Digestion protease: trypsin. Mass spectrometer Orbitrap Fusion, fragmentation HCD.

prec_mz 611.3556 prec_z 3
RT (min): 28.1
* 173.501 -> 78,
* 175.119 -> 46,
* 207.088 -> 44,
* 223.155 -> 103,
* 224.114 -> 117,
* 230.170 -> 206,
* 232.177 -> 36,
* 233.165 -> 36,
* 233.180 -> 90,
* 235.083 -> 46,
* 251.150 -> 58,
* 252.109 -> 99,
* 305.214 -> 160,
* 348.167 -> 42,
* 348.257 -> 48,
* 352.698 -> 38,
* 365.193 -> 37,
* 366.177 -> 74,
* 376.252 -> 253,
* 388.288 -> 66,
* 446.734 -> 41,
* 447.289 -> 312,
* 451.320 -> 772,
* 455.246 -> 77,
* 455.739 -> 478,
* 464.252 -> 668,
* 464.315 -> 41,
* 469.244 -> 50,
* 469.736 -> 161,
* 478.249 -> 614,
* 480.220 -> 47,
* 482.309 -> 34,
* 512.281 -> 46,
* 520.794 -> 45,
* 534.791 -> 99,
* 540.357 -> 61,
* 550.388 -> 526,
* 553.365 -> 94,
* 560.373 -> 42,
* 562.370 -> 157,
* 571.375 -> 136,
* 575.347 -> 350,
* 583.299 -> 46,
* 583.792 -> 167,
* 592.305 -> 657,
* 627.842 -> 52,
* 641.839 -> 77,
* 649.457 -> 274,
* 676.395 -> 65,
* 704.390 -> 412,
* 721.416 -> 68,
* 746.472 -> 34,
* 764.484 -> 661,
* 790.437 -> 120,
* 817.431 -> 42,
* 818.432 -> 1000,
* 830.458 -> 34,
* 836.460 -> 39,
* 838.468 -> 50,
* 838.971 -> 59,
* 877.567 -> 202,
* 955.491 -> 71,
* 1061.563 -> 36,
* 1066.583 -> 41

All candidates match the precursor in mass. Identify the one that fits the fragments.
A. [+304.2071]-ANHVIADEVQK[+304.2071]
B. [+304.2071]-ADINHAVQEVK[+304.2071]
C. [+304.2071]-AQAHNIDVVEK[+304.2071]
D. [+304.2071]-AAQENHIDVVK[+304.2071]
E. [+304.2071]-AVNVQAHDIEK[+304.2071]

D

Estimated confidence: 99%
Peak labels:
451.32  y1
550.39  y2
649.46  y3
764.48  y4
877.57  y5
376.25  b1
447.29  b2
575.35  b3
704.39  b4
818.43  b5
955.49  b6
478.25  b6 2+
534.79  b7 2+
592.31  b8 2+
641.84  b9 2+
746.47  y4-H2O
469.24  b6-H2O 2+
469.74  b6-NH3 2+
583.30  b8-H2O 2+
583.79  b8-NH3 2+
348.26  a1
676.40  a4
790.44  a5
223.16  internal-HI-CO
224.11  internal-NH-CO
251.15  internal-HI
252.11  internal-NH
365.19  internal-NHI
366.18  internal-HID
480.22  internal-NHID
305.21  cleaved tag